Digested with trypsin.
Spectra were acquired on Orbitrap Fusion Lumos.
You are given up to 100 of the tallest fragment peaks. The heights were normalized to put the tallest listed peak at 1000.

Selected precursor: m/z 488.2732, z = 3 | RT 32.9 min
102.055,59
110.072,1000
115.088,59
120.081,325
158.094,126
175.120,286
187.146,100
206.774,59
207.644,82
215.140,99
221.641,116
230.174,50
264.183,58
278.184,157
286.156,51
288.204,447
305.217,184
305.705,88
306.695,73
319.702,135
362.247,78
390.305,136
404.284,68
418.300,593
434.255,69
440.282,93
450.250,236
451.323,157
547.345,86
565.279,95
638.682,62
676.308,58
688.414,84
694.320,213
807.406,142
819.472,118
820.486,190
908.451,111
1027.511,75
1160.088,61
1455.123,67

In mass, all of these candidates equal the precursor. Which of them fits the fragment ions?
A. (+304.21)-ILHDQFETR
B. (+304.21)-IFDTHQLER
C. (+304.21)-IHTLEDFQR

Candidate C. b and y ions matched in the spectrum: 2 for A, 2 for B and 8 for C.

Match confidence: 0.99
Peak assignments:
E immonium	102.055
H immonium	110.072
F immonium	120.081
y1-NH3	158.094
y1	175.120
internal TL-CO	187.146
internal TL	215.140
b2 2+	278.184
y2-NH3	286.156
whole tag	305.217
b3-H2O 2+	319.702
a1	390.305
b1	418.300
y3	450.250
y4	565.279
y5-H2O	676.308
y5	694.320
y6	807.406
y7	908.451
y8-H2O	1027.511